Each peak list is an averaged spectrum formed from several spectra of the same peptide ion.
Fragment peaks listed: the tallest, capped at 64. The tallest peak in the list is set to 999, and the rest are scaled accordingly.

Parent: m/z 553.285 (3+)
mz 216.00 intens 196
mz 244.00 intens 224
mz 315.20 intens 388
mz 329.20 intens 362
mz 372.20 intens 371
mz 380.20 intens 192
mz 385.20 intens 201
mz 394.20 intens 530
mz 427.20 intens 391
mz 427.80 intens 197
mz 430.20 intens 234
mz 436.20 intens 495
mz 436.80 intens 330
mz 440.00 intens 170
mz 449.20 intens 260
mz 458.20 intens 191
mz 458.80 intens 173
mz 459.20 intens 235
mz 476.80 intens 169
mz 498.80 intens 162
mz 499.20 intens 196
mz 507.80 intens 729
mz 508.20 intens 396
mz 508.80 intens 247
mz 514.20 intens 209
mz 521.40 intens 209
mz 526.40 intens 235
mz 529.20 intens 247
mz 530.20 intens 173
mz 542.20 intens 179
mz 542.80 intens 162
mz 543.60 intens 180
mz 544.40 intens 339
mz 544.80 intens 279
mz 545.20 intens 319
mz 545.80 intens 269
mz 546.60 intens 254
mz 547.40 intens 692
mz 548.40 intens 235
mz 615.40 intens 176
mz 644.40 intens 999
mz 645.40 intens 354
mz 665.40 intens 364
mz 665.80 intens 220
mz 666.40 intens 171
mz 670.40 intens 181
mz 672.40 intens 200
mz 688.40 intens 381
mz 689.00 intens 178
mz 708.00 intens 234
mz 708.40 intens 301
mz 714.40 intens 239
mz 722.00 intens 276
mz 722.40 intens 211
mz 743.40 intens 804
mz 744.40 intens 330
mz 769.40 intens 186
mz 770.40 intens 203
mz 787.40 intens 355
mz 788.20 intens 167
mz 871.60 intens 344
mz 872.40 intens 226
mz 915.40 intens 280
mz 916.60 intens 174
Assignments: 244.00 [y2+]; 315.20 [y3+]; 329.20 [b3+]; 372.20 [y7++]; 394.20 [b8++]; 430.20 [y4+]; 436.20 [y8++]; 458.20 [b9++]; 507.80 [b10++]; 514.20 [y10++]; 529.20 [y5+]; 544.40 [b5+]; 547.40 [parent-H2O+++]; 644.40 [y6+]; 645.40 [y6+ M+1]; 665.40 [y13++]; 670.40 [b7-H2O+]; 672.40 [b13++]; 688.40 [b7+]; 708.00 [b14++]; 722.00 [y14++]; 743.40 [y7+]; 744.40 [y7+ M+1]; 787.40 [b8+]; 871.60 [y8+]; 872.40 [y8+ M+1]; 915.40 [b9+]; 916.60 [b9+ M+1]
Proposed peptide: SQISQSGVQVDVDAPK
Probability correct: 99%
Could also be: none
Modifications: none
Explained intensity: 57%
Residues the ladder does not order: S1-Q2, S4-Q5, P15-K16

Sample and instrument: Organism: Danio rerio. Fragmentation | CID. The fragment scans are low resolution (about ±0.5 m/z).